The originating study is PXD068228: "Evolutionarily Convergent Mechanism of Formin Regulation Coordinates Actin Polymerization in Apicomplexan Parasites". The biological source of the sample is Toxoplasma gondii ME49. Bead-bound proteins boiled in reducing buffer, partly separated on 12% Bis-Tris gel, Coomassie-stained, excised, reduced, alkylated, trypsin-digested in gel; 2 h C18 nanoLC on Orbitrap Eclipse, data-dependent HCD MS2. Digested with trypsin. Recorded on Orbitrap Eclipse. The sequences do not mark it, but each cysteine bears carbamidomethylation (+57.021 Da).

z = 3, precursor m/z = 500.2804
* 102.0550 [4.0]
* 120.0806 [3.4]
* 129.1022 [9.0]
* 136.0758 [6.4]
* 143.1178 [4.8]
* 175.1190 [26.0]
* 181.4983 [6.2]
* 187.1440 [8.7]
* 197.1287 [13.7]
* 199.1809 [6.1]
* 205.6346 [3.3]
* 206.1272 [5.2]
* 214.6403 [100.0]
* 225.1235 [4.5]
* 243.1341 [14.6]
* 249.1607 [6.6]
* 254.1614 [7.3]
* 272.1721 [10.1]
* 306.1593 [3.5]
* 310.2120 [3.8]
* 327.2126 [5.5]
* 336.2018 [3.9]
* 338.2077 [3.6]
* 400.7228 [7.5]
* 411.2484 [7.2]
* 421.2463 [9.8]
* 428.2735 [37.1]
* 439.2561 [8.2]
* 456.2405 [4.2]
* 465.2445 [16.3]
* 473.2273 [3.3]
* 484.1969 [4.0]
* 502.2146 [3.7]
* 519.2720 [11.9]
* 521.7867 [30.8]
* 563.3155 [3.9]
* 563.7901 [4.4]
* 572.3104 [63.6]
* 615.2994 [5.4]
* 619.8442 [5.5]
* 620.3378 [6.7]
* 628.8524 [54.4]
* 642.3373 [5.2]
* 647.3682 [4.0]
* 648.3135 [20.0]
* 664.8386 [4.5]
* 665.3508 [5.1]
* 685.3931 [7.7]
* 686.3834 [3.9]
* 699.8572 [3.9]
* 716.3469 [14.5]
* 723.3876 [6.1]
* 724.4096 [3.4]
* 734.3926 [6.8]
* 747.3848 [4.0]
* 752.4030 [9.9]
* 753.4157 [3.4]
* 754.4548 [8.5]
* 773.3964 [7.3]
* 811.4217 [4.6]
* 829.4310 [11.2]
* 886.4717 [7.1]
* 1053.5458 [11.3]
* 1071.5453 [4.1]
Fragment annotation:
175.1190: y1 +R
428.2735: y3 +PR
214.6403: y3^2
336.2018: y5^2 +KD
400.7228: y6^2 +E
465.2445: y7^2 +E
521.7867: y8^2 +L
572.3104: y9^2 +T
628.8524: y10^2 +L
685.3931: y11^2 +L
243.1341: b2 +EL
411.2484: y3-NH3
206.1272: y3-NH3^2
456.2405: y7-H2O^2
619.8442: y10-H2O^2
620.3378: y10-NH3^2
225.1235: b2-H2O
338.2077: b3-H2O
439.2561: b4-H2O
1053.5458: b9-H2O
102.0550: a1
254.1614: internal-PR
473.2273: internal-TLEE
502.2146: internal-EEKD
Top candidate: ELLTLEEKDPRR
Assignment confidence: 99%
Other candidates: none
Chemical formula: C64H111N19O22; Calculated mass: 1497.8151 Da; Error: +2.8 ppm; Share of listed intensity explained: 62%; Bonds covered: 9 of 11; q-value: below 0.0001; Protein match: Ribosomal protein RPS9 (TGRH88_062360, A0A7J6JUT1); Order taken from the database: K8-D9, P10-R11
Further peaks fit a co-eluting peptide: AVRPPGSSVENVMR, charge 3, m/z 500.26; its peaks: y2 306.1593, b3 327.2126, y4 519.2720, y5 648.3135, y6 747.3848, b8 752.4030